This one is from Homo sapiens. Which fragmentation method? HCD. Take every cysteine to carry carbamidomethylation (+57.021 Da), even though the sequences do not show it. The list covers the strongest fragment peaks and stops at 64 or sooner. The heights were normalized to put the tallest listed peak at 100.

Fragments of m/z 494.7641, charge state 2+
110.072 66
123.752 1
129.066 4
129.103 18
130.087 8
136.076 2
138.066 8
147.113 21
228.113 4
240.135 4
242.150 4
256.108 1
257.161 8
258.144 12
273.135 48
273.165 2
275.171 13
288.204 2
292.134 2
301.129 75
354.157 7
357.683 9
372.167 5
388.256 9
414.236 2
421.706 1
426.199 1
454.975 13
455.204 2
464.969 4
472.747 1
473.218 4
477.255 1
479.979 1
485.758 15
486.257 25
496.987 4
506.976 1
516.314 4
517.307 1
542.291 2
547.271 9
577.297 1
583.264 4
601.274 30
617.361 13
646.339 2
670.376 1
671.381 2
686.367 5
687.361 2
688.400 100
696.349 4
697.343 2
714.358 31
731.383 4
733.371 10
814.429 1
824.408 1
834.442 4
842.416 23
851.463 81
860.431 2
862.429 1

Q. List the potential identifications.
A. HYATQLQK (confidence 0.99)

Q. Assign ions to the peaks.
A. y1 147.11, y2 275.17, y3 388.26, y4 516.31, y5 617.36, y6 688.40, y7 851.46, b2 301.13, b3 372.17, b4 473.22, b5 601.27, b6 714.36, b6^2+ 357.68, b7 842.42, y1-H2O 129.10, y1-NH3 130.09, y2-H2O 257.16, y2-NH3 258.14, y7-NH3 834.44, b3-H2O 354.16, b4-H2O 455.20, b5-H2O 583.26, b5-H2O^2+ 292.13, b6-H2O 696.35, b7-H2O 824.41, a2 273.14, a6 686.37, p-H2O^2+ 485.76, p-NH3^2+ 486.26, int QL 242.15, int ATQL 414.24, immonium H 110.07, immonium Y 136.08

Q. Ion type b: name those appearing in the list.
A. b2, b3, b4, b5, b6 and b7.

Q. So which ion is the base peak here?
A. The peak at m/z 688.400 is assigned to y6, which represents the last 6 residues (ATQLQK), charge 1+.